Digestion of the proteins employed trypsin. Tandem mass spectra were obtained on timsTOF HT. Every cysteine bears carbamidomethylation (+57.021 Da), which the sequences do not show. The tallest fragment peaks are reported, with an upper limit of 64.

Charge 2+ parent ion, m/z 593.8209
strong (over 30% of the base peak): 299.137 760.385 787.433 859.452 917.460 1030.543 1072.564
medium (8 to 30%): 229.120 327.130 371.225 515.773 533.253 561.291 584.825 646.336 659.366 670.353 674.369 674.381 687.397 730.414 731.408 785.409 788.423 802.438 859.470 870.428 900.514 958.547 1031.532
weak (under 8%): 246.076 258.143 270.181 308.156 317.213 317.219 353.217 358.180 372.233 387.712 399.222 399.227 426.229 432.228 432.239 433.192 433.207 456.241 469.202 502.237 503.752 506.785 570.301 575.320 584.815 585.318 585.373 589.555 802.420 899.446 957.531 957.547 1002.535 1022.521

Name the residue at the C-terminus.
That is lysine (K).

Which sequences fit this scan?
* GVLDQLEDGLK	0.99

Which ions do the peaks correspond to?
b3+: 270.18
y3+: 317.22
y4+: 432.24
y9++: 515.77
y5+: 561.29
precursor-H2O++: 584.82
precursor-H2O++ isotope: 585.32
y6+: 674.37
y7-NH3+: 785.41
y7+: 802.44
b8+: 870.43
y8-H2O+: 899.45
y8+: 917.46
b10-H2O+: 1022.52
y9+: 1030.54

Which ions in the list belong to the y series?
y3, y4, y5, y6, y7, y8 and y9.

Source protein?
Inosine-5'-monophosphate dehydrogenase (NEF87_001438, A0ABY6HPA0), residues 462 to 472.

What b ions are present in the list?
b3 and b8.